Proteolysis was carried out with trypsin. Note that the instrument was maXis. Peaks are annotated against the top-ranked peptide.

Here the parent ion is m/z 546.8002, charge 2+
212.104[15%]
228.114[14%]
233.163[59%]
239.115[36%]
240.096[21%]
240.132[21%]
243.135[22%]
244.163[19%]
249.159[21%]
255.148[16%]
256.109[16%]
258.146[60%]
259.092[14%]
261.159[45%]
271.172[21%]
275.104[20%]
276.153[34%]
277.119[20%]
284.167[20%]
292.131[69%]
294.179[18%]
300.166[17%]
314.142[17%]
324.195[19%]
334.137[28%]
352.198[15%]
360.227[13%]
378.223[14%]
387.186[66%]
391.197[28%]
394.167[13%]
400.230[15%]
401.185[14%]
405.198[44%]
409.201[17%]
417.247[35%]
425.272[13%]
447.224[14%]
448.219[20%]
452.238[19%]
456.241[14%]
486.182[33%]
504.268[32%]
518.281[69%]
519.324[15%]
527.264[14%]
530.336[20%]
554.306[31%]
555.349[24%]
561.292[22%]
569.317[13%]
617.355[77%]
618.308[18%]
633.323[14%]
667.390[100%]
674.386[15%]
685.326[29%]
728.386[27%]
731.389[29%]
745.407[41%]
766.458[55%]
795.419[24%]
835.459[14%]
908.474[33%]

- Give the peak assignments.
  276.15 (y2) | 405.20 (y3) | 518.28 (y4) | 617.36 (y5) | 745.41 (y6) | 908.47 (y7) | 258.15 (y2-H2O) | 387.19 (y3-H2O) | 728.39 (y6-NH3) | 391.20 (internal-YQV)

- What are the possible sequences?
  ALYQVLEEK [0.99]

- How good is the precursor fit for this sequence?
  Against the calculated m/z of 546.8004, the error is -0.4 ppm.

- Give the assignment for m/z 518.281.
  m/z 518.281, ion y4, the last 4 residues (LEEK), charge 1+.

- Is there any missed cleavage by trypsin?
  It has none.